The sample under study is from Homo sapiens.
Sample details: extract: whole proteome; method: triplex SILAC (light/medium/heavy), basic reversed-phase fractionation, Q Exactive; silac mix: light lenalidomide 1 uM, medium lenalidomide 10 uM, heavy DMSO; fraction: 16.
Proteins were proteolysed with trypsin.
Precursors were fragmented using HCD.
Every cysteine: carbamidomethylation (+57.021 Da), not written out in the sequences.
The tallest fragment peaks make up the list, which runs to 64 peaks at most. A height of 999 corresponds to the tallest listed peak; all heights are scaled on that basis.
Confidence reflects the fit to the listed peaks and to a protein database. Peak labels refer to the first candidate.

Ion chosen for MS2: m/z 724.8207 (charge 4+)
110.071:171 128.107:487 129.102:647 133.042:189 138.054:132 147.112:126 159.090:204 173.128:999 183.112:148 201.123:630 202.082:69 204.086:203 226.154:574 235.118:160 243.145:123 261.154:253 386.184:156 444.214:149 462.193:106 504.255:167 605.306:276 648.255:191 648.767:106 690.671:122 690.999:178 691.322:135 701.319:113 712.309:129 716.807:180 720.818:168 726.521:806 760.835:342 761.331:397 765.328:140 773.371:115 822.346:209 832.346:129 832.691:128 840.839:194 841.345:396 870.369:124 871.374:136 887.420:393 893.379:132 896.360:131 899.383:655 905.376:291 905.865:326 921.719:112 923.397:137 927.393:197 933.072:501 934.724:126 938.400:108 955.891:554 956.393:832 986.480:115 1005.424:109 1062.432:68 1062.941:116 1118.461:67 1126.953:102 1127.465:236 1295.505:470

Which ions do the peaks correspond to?
* 147.112 = y1 +K
* 261.154 = y2 +N
* 504.255 = y4 +GW
* 605.306 = y5 +T
* 765.328 = y6 +C
* 822.346 = y7 +G
* 923.397 = y8 +T
* 1295.505 = y11 +PCD
* 648.255 = y11²⁺
* 712.309 = y12²⁺ +K
* 760.835 = y13²⁺ +P
* 840.839 = y14²⁺ +C
* 905.376 = y15²⁺ +E
* 955.891 = y16²⁺ +T
* 1005.424 = y17²⁺ +V
* 1062.432 = y18²⁺ +N
* 1126.953 = y19²⁺ +E
* 870.369 = y22³⁺ +NNK
* 899.383 = y23³⁺ +S
* 933.072 = y24³⁺ +T
* 201.123 = b2 +VT
* 773.371 = b7
* 887.420 = b8 +N
* 444.214 = b8²⁺
* 986.480 = b9 +V
* 129.102 = y1-H2O
* 243.145 = y2-H2O
* 832.346 = y14-NH3²⁺
* 896.360 = y15-H2O²⁺
* 1118.461 = y19-NH3²⁺
* 183.112 = b2-H2O
* 173.128 = a2
* 202.082 = internal-SN
* 226.154 = internal-PK
* 386.184 = internal-CPK
* 133.042 = immonium C(cam)
* 159.090 = immonium W
* 761.331 = y13²⁺ isotope
* 956.393 = y16²⁺ isotope
* 1062.941 = y18²⁺ isotope

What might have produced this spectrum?
VTSNNKENVTECPKPCDTGCTGWNK
Certainty: 0.99
Alternatives: -